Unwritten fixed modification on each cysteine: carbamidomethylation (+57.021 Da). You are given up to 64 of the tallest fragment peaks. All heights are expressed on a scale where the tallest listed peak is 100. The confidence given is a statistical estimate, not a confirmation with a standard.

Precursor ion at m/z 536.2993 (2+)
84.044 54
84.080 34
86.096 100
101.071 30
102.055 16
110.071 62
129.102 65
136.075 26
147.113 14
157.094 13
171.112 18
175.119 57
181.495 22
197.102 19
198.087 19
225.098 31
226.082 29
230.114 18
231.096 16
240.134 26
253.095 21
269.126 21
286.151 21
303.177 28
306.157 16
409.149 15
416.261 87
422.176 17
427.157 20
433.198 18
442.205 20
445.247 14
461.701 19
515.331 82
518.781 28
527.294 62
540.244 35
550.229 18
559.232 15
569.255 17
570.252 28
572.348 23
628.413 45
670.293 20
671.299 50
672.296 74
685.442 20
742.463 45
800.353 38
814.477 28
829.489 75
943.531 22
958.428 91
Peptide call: QNSNLVLQR
Conf.: 99%
Modifications: none; Error: +0.7 ppm; Explained intensity: 46%; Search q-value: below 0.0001; Taxon: Toxoplasma gondii; Precursor neutral mass: 1070.584 Da; Residues whose order the peaks leave open: none
Fragment assignments: 84.04 [imm Q-NH3] | 86.10 [imm L/I] | 101.07 [a1] | 175.12 [y1] | 225.10 [b2-H2O] | 226.08 [b2-NH3] | 286.15 [y2-NH3] | 303.18 [y2] | 416.26 [y3] | 427.16 [b4-NH3] | 515.33 [y4] | 527.29 [precursor-H2O^2] | 540.24 [b5-NH3] | 628.41 [y5] | 742.46 [y6] | 829.49 [y7] | 943.53 [y8]

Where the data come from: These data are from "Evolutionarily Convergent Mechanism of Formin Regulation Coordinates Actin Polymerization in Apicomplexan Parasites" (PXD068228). The sample material stems from Toxoplasma gondii ME49. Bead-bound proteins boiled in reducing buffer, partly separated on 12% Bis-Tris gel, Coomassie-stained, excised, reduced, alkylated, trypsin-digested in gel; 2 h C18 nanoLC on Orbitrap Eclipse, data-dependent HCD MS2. Sample conditions: strain: ME49; extract: in-gel tryptic digest. Protease: trypsin. Instrument for these spectra: Orbitrap Eclipse.